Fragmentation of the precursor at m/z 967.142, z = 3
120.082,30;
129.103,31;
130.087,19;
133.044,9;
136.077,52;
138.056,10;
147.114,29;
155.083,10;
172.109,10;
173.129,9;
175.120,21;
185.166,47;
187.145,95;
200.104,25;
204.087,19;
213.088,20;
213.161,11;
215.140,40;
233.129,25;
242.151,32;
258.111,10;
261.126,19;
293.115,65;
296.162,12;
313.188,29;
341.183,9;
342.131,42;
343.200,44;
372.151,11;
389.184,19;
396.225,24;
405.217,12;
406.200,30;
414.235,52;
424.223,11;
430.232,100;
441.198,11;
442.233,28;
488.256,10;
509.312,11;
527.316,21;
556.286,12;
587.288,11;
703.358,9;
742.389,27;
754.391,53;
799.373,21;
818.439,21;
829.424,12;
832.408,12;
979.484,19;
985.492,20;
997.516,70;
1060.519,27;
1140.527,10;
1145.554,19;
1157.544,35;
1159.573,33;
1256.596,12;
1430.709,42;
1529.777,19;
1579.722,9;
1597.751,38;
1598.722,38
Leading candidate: TLQALQYIQENPDEVC(cam)PAGWK(fo)PGEK - 0.55
Precursor neutral mass: 2898.404 Da
Assigned peaks: y1-18 = 129.103, y1-17 = 130.087, imm. C(cam) = 133.044, imm. Y = 136.077, y1 = 147.114, int PG = 155.083, int QA-28 = 172.109, a2 = 187.145, int QA = 200.104, int PD = 213.088, b2 = 215.140, int LQ = 242.151, int QE = 258.111, int LQA = 313.188, int PDE = 342.131, b3 = 343.200, int QEN = 372.151, b4-18 = 396.225, int LQY = 405.217, b4 = 414.235, y4 = 430.232, int PDEV = 441.198, b5-18 = 509.312, b5 = 527.316, y6-18 = 754.391, y14^2 = 799.373, b7 = 818.439, y7 = 829.424, y9 = 997.516, y10-17 = 1140.527, y10 = 1157.544, y11 = 1256.596, y14-18 = 1579.722, y14 = 1597.751

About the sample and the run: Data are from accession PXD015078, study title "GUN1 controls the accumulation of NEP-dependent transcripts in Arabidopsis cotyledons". Organism: Arabidopsis thaliana. Soluble protein extracts from 6-day-old seedlings grown on plates with or without the plastid translation inhibitor lincomycin were analysed by DDA proteomics to find chloroplast transit peptide fragments. Wild type and gun1 mutants were compared; the runs here are wild type (Col-0) only. Proteins were proteolysed with trypsin. Acquisition instrument: Q Exactive.